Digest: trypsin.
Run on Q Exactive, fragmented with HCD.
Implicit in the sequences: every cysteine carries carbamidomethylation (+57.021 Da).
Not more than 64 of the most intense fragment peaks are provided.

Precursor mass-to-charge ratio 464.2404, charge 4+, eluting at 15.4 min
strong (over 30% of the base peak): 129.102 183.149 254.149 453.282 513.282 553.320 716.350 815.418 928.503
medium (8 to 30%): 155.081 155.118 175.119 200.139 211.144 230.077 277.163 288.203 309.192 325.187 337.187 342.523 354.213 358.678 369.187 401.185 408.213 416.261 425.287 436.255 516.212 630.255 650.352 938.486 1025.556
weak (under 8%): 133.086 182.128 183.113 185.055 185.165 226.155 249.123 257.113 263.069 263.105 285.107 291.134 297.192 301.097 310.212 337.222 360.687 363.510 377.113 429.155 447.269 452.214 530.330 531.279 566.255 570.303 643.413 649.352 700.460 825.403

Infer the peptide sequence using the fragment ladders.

With m/z 464.2404 and charge 4+, the precursor has a neutral mass of 1852.932 Da.

y ions, from the C-terminus, starting at water plus a proton (19.018):
y1 175.119: +156.101 = R
y2 288.203: +113.084 = L/I
y3 416.261: +128.058 = Q
y4 553.320: +137.059 = H
y5 716.350: +163.030 = M(+31.99)
y6 815.418: +99.068 = V
y7 928.503: +113.085 = L/I
y8 1025.556: +97.053 = P
Last y ion to MH+: 828.38 = a gap of unknown composition

b series, reading in from the N-terminus, initial value a proton (1.007):
b2 200.139: +199.132 = tentatively A + K, order unknown
b3 297.192: +97.053 = P
b4 354.213: +57.021 = G
b5 453.282: +99.069 = V

b 453.282 plus y 1025.556 differs from the neutral mass plus two protons by 376.11 = a gap of unknown composition

Combined: {199.132}PGV{376.11}PLVM[Dioxidation]HQLR. These steps give only the mass of each gap. L stands for leucine or isoleucine, which have the same mass.

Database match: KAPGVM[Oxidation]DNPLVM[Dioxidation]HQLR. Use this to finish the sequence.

199.132: KA, 199.132 by calculation
376.11: M[Oxidation]DN, 376.105 by calculation
Total: 1852.929 Da calculated, 1852.932 Da from the precursor.

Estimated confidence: fairly high
Annotated peaks: PG internal at 155.081, y1 at 175.119, b2-H2O at 182.128, b2-NH3 at 183.113, PL-CO internal at 183.149, b2 at 200.139, PL internal at 211.144, DN internal at 230.077, PGV internal at 254.149, M[Oxidation]D internal at 263.069, VM[Dioxidation] internal at 263.105, y4 2+ at 277.163, y2 at 288.203, b3 at 297.192, M[Dioxidation]H internal at 301.097, PLV internal at 310.212, NPL internal at 325.187, b4-NH3 at 337.187, y8 3+ at 342.523, b4 at 354.213, y5 2+ at 358.678, M[Oxidation]DN internal at 377.113, PGVM[Oxidation] internal at 401.185, y6 2+ at 408.213, y3 at 416.261, a5 at 425.287, M[Dioxidation]HQ internal at 429.155, b5-NH3 at 436.255, b5 at 453.282, y8 2+ at 513.282, PGVM[Oxidation]D internal at 516.212, y4 at 553.320, y9 2+ at 570.303, PGVM[Oxidation]DN internal at 630.255, y5 at 716.350, y6 at 815.418, y7 at 928.503, y8 at 1025.556